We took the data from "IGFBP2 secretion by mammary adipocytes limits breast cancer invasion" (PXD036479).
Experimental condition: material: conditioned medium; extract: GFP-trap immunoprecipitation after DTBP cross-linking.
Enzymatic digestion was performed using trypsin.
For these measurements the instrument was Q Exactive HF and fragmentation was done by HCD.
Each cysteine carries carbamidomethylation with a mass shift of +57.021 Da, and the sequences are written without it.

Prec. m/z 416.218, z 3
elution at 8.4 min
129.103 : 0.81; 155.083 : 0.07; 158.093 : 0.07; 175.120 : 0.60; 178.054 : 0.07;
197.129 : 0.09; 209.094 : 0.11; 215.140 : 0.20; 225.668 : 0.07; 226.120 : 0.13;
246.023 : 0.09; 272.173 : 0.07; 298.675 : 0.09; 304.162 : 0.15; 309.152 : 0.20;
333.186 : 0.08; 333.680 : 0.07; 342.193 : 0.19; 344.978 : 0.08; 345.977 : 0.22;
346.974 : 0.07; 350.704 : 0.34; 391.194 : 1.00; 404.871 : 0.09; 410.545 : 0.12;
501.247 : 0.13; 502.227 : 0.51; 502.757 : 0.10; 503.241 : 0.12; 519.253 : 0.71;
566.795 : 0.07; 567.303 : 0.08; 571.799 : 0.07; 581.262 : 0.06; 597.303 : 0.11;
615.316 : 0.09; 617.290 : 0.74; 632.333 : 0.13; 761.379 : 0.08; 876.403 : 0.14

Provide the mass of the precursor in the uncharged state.
With 1.00728 as the proton mass, (m/z − 1.00728) × 3 = 1245.632 Da.

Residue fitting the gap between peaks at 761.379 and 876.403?
Peak-to-peak difference 115.024; matches aspartate (D), residue mass 115.027.

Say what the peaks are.
175.120 -> y1 +R, 304.162 -> y2 +E, 391.194 -> y3 +S, 519.253 -> y4 +Q, 632.333 -> y5 +L, 761.379 -> y6 +E, 876.403 -> y7 +D, 502.757 -> y8++ +K, 566.795 -> y9++ +K, 615.316 -> b5, 158.093 -> y1-NH3, 501.247 -> y4-H2O, 502.227 -> y4-NH3, 226.120 -> b2-NH3, 597.303 -> b5-H2O, 410.545 -> p-NH3+++

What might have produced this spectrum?
NKKDELQSER (99%)

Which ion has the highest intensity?
The peak at m/z 391.194 is the ion y3, which here means the last 3 residues (SER), charge 1+.